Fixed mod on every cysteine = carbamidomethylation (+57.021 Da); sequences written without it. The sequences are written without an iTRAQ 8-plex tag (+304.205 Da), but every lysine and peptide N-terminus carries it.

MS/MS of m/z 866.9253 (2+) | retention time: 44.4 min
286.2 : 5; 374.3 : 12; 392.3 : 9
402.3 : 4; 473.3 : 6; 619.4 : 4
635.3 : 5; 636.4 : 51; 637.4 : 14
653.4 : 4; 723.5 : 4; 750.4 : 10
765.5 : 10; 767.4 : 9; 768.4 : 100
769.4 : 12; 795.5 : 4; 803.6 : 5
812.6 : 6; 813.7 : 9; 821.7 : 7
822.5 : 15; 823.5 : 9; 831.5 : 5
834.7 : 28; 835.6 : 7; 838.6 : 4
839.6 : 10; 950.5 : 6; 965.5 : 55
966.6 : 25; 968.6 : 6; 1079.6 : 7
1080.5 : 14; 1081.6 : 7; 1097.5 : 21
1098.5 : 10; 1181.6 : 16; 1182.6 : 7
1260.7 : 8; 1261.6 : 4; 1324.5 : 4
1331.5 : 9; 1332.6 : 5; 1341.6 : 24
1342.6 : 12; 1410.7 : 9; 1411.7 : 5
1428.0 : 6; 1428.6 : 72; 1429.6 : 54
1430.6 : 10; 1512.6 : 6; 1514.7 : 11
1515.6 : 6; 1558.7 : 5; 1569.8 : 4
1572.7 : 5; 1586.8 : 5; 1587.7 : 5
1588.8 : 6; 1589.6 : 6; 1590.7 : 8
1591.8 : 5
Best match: SCTDVTEYAVQR
Probability correct: 99%
PTMs: only the fixed ones
Chemical formula: C65[13C]7H117N20[15N]O26S
Error: -2.5 ppm
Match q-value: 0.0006
Precursor neutral mass: 1731.836 Da
Marked peaks:
286.2 : 5 [y2-NH3]; 374.3 : 12 [y6-H2O++]; 392.3 : 9 [b1]
402.3 : 4 [y3]; 473.3 : 6 [y4]; 619.4 : 4 [y5-NH3]
635.3 : 5 [b3-H2O]; 636.4 : 51 [y5]; 637.4 : 14 [y5 isotope]
653.4 : 4 [b3]; 723.5 : 4 [?]; 750.4 : 10 [b4-H2O]
765.5 : 10 [y6]; 767.4 : 9 [?]; 768.4 : 100 [b4]
769.4 : 12 [b4 isotope]; 795.5 : 4 [?]; 803.6 : 5 [?]
812.6 : 6 [?]; 813.7 : 9 [?]; 821.7 : 7 [?]
822.5 : 15 [?]; 823.5 : 9 [?]; 831.5 : 5 [?]
834.7 : 28 [?]; 835.6 : 7 [?]; 838.6 : 4 [?]
839.6 : 10 [?]; 950.5 : 6 [b6-H2O]; 965.5 : 55 [y8]
966.6 : 25 [y8 isotope]; 968.6 : 6 [b6]; 1079.6 : 7 [b7-H2O]
1080.5 : 14 [y9]; 1081.6 : 7 [y9 isotope]; 1097.5 : 21 [b7]
1098.5 : 10 [b7 isotope]; 1181.6 : 16 [y10]; 1182.6 : 7 [y10 isotope]
1260.7 : 8 [b8]; 1261.6 : 4 [b8 isotope]; 1324.5 : 4 [y11-NH3]
1331.5 : 9 [b9]; 1332.6 : 5 [b9 isotope]; 1341.6 : 24 [y11]
1342.6 : 12 [y11 isotope]; 1410.7 : 9 [?]; 1411.7 : 5 [?]
1428.0 : 6 [?]; 1428.6 : 72 [?]; 1429.6 : 54 [?]
1430.6 : 10 [?]; 1512.6 : 6 [?]; 1514.7 : 11 [?]
1515.6 : 6 [?]; 1558.7 : 5 [b11]; 1569.8 : 4 [?]
1572.7 : 5 [?]; 1586.8 : 5 [?]; 1587.7 : 5 [?]
1588.8 : 6 [?]; 1589.6 : 6 [?]; 1590.7 : 8 [?]
1591.8 : 5 [?]

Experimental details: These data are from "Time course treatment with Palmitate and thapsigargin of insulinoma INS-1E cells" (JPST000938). Source species: Rattus rattus. Sample conditions: material: INS-1E insulinoma cells; strain: INS-1E. Enzymatic digestion was performed using trypsin. Which instrument and fragmentation? LTQ Orbitrap Velos and CID. Fragments were measured at unit resolution, so match them within 0.5 m/z.